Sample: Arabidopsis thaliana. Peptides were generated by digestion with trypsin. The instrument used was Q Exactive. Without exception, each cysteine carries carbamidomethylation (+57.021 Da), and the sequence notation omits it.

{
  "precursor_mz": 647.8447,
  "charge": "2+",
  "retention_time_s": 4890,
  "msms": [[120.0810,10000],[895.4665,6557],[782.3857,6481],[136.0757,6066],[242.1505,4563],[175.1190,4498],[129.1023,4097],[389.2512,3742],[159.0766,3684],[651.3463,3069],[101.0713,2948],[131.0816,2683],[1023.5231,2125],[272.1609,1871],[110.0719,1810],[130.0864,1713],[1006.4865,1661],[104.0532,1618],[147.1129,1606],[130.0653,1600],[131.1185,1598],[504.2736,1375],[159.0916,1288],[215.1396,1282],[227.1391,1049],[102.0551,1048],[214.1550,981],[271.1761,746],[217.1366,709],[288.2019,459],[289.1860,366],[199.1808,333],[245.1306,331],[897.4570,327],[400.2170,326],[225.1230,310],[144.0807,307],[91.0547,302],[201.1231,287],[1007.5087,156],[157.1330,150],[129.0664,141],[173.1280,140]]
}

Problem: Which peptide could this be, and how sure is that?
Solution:
  SALQIMFDTLR	firm

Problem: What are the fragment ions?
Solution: 120.0810: F immonium, 895.4665: y7, 782.3857: y6, 242.1505: int(LQ), 175.1190: y1, 389.2512: y3, 159.0766: b2, 651.3463: y5, 101.0713: Q immonium, 131.0816: a2, 1023.5231: y8, 272.1609: b3, 1006.4865: y8-NH3, 104.0532: M immonium, 504.2736: y4, 215.1396: int(TL), 214.1550: int(LQ-CO), 271.1761: y2-NH3, 217.1366: int(IM-CO), 288.2019: y2, 245.1306: int(IM), 400.2170: b4

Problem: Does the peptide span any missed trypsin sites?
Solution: No.